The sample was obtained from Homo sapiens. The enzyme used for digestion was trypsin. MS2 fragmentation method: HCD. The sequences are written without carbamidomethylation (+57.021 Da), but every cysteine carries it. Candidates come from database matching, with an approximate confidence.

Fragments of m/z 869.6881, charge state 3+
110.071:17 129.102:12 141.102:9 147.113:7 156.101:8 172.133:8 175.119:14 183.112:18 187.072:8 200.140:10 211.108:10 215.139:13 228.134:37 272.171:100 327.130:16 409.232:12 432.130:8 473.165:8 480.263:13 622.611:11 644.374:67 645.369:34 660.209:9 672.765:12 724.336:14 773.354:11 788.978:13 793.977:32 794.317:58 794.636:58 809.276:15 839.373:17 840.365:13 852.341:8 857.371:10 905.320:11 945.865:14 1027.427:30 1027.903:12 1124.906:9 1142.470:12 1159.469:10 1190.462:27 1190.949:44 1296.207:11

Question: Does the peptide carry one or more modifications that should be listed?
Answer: Yes. Modification list: oxidation on M8.

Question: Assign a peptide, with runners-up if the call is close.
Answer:
1) INPDNYGM[Oxidation]DLNSDDSTDDEAHPR - 99%

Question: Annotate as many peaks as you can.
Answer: 110.071 imm H, 175.119 y1, 200.140 a2, 211.108 b2-NH3, 228.134 b2, 272.171 y2, 327.130 NPD internal, 409.232 y3, 480.263 y4, 672.765 y12²⁺, 724.336 y6, 793.977 y21³⁺, 794.317 y21³⁺ 13C, 839.373 y7, 857.371 b8-CH4SO, 945.865 y17²⁺, 1142.470 y10, 1190.462 y21²⁺